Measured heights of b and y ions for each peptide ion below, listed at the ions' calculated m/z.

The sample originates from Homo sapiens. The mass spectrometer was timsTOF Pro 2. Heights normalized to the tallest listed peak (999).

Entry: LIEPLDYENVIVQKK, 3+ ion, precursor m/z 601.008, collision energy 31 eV
275.21 (rel. 194) "y2"
403.27 (rel. 513) "y3"
502.33 (rel. 139) "y4"
615.42 (rel. 555) "y5"
618.34 (rel. 999) "y10^2"
674.88 (rel. 333) "y11^2"
714.49 (rel. 153) "y6"
723.40 (rel. 680) "y12^2"
787.92 (rel. 486) "y13^2"
828.53 (rel. 139) "y7"
1235.66 (rel. 139) "y10"

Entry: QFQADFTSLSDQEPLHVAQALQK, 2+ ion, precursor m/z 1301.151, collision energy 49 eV
658.39 (rel. 390) "y6"
757.46 (rel. 423) "y7"
1361.75 (rel. 779) "y12"
1368.61 (rel. 169) "b12"
1497.65 (rel. 999) "b13"

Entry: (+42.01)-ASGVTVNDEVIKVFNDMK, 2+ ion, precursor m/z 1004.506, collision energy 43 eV
258.11 (rel. 860) "b3"
278.15 (rel. 154) "y2"
357.18 (rel. 446) "b4"
393.18 (rel. 384) "y3"
458.22 (rel. 430) "b5"
507.22 (rel. 323) "y4"
557.29 (rel. 384) "b6"
654.29 (rel. 415) "y5"
753.36 (rel. 522) "y6"
881.45 (rel. 999) "y7"
915.41 (rel. 200) "b9"
994.54 (rel. 154) "y8"
1337.68 (rel. 968) "y11"
1354.72 (rel. 815) "b13"
1451.72 (rel. 323) "y12"
1501.79 (rel. 369) "b14"
1651.84 (rel. 154) "y14"

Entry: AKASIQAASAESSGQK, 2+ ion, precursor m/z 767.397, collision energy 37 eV
332.19 (rel. 650) "y3"
419.22 (rel. 856) "y4"
471.29 (rel. 333) "b5"
506.26 (rel. 349) "y5"
599.35 (rel. 999) "b6"
670.39 (rel. 159) "b7"
793.37 (rel. 317) "y8"
828.46 (rel. 777) "b9"
864.41 (rel. 190) "y9"
935.44 (rel. 365) "y10"
1063.50 (rel. 159) "y11"
1176.59 (rel. 317) "y12"
1263.62 (rel. 159) "y13"
1334.65 (rel. 824) "y14"

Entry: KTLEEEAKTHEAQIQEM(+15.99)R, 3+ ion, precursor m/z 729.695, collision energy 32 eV
322.15 (rel. 295) "y2"
343.23 (rel. 241) "b3"
451.20 (rel. 409) "y3"
472.28 (rel. 608) "b4"
510.74 (rel. 66) "y8^2"
515.77 (rel. 259) "b9^2"
579.26 (rel. 265) "y4"
579.27 (rel. 283) "y9^2"
584.30 (rel. 144) "b10^2"
629.80 (rel. 60) "y10^2"
648.83 (rel. 505) "b11^2"
684.34 (rel. 355) "b12^2"
692.34 (rel. 325) "y5"
729.36 (rel. 289) "y12^2"
730.36 (rel. 999) "b6"
748.37 (rel. 126) "b13^2"
801.40 (rel. 277) "b7"
820.40 (rel. 126) "y6"
891.44 (rel. 253) "y7"
922.93 (rel. 379) "y15^2"
929.49 (rel. 66) "b8"
933.47 (rel. 235) "b16^2"
979.47 (rel. 271) "y16^2"
1006.98 (rel. 132) "b17^2"
1020.48 (rel. 66) "y8"
1029.99 (rel. 421) "y17^2"
1157.54 (rel. 126) "y9"
1167.60 (rel. 283) "b10"

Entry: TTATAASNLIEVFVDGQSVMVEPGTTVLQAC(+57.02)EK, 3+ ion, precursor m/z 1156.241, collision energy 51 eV
525.27 (rel. 942) "y9^2"
1074.52 (rel. 811) "y20^2"
1148.05 (rel. 207) "y21^2"
1318.65 (rel. 622) "y24^2"
1475.73 (rel. 659) "y27^2"
1546.77 (rel. 999) "y29^2"
1590.80 (rel. 679) "b16"

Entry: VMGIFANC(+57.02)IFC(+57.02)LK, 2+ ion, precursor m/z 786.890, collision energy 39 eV
231.12 (rel. 450) "b2"
260.20 (rel. 423) "y2"
288.14 (rel. 999) "b3"
401.22 (rel. 340) "b4"
420.23 (rel. 406) "y3"
548.29 (rel. 291) "b5"
567.30 (rel. 659) "y4"
619.33 (rel. 225) "b6"
680.38 (rel. 439) "y5"
840.41 (rel. 439) "y6"
954.45 (rel. 241) "y7"
1025.49 (rel. 357) "y8"
1172.56 (rel. 741) "y9"
1285.64 (rel. 230) "y10"
1342.66 (rel. 516) "y11"
1473.71 (rel. 132) "y12"

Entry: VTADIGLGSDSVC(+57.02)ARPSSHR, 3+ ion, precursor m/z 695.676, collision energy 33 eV
201.12 (rel. 820) "b2"
387.19 (rel. 484) "b4"
405.72 (rel. 252) "y7^2"
500.27 (rel. 242) "b5"
535.27 (rel. 568) "y9^2"
557.29 (rel. 473) "b6"
578.79 (rel. 358) "y10^2"
583.29 (rel. 379) "y5"
670.38 (rel. 337) "b7"
679.82 (rel. 999) "y12^2"
708.33 (rel. 862) "y13^2"
764.87 (rel. 326) "y14^2"
793.38 (rel. 558) "y15^2"
907.43 (rel. 421) "y17^2"
942.95 (rel. 915) "y18^2"
993.48 (rel. 337) "y19^2"
1115.56 (rel. 210) "b12"
1271.59 (rel. 263) "y11"